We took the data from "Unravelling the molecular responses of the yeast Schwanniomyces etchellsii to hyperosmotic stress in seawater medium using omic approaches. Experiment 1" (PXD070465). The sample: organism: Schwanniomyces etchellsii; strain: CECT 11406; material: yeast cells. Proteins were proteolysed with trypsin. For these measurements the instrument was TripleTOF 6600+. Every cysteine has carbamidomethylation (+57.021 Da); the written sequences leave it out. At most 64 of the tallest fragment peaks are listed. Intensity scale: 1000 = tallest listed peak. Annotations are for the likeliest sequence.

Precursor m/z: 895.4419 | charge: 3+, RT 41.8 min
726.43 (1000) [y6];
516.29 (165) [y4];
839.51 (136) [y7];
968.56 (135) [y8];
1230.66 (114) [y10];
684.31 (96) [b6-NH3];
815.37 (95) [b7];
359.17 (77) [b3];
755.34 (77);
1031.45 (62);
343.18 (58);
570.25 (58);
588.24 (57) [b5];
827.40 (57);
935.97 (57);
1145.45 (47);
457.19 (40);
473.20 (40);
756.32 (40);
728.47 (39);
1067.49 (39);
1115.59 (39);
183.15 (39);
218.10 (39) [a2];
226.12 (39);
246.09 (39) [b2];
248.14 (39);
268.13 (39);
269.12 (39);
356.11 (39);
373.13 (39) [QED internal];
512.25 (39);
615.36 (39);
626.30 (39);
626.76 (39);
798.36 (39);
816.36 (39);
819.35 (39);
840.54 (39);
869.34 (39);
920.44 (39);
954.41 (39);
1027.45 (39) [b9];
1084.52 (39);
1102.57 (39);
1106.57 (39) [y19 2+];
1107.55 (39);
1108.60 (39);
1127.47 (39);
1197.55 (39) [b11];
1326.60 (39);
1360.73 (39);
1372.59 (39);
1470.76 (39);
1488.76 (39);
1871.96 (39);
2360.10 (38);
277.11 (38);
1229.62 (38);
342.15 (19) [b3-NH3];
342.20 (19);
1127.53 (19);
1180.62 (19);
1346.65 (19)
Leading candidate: NMINDLNPDGLQEDFEIPIPMLR
Probability: 99%
Modifications: none; Calculated monoisotopic mass: 2683.2986 Da; Precursor mass error: +2.0 ppm; Intensity explained: 52%; Backbone bonds with an ion: 12 of 22